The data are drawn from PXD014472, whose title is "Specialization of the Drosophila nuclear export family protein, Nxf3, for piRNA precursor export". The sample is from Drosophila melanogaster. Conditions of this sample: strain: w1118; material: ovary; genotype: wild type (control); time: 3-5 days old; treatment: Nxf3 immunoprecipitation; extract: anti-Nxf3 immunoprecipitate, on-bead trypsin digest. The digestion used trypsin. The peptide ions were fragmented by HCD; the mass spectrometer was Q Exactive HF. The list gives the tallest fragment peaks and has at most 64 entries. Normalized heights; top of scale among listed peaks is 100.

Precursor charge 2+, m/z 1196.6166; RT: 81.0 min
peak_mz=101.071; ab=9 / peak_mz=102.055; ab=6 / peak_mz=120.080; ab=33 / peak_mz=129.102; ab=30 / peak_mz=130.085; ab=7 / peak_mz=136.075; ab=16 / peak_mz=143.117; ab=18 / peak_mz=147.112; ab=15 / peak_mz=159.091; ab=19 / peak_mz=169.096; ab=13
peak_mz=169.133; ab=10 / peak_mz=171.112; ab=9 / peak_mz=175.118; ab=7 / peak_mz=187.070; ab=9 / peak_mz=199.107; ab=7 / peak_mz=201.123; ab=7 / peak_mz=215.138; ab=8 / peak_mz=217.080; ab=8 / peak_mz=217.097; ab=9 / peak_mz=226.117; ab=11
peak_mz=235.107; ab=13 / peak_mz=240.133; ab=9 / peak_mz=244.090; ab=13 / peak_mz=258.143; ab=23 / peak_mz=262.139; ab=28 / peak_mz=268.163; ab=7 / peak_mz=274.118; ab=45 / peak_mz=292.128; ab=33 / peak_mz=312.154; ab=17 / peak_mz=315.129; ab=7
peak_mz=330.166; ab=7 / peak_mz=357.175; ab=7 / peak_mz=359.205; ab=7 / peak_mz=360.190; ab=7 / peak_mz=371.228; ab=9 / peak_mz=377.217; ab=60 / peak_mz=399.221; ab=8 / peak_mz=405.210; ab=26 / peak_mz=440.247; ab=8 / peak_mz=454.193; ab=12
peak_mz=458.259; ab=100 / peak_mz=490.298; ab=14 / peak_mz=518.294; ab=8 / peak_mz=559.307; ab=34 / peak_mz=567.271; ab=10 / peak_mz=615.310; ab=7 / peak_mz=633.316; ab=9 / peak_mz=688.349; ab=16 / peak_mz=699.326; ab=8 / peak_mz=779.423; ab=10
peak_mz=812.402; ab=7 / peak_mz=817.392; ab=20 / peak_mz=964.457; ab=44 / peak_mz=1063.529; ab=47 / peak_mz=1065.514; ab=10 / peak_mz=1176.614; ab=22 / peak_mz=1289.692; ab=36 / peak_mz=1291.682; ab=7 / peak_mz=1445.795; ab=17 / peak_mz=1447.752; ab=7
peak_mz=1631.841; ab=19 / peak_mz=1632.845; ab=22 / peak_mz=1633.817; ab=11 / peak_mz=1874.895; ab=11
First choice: FSGILDQGEGVLIVFEETPVDK
Match probability: 99%
Mods: none
Precursor mass error: -1.0 ppm
Matched intensity: 80%
From protein: 26S proteasome non-ATPase regulatory subunit 11 (Rpn6, Q7KLV9)
Matched peaks: Q immonium 101.071 | E immonium 102.055 | F immonium 120.080 | y(1)-H2O 129.102 | y(1)-NH3 130.085 | internal GI-CO 143.117 | y(1) 147.112 | internal GI 171.112 | internal GE 187.070 | internal TP 199.107 | b(2)-H2O 217.097 | b(2) 235.107 | internal SGI-H2O 240.133 | internal DQ 244.090 | internal SGI 258.143 | y(2) 262.139 | b(3)-H2O 274.118 | b(3) 292.128 | internal PVD 312.154 | internal QGE 315.129 | internal LDQ 357.175 | internal SGIL 371.228 | a(4) 377.217 | internal GILD 399.221 | b(4) 405.210 | y(4)-H2O 440.247 | y(4) 458.259 | a(5) 490.298 | b(5) 518.294 | y(5) 559.307 | b(6)-H2O 615.310 | b(6) 633.316 | y(6) 688.349 | y(7) 817.392 | y(8) 964.457 | y(9) 1063.529 | y(10) 1176.614 | y(11) 1289.692 | y(13) 1445.795 | y(15) 1631.841 | y(15) M+1 1632.845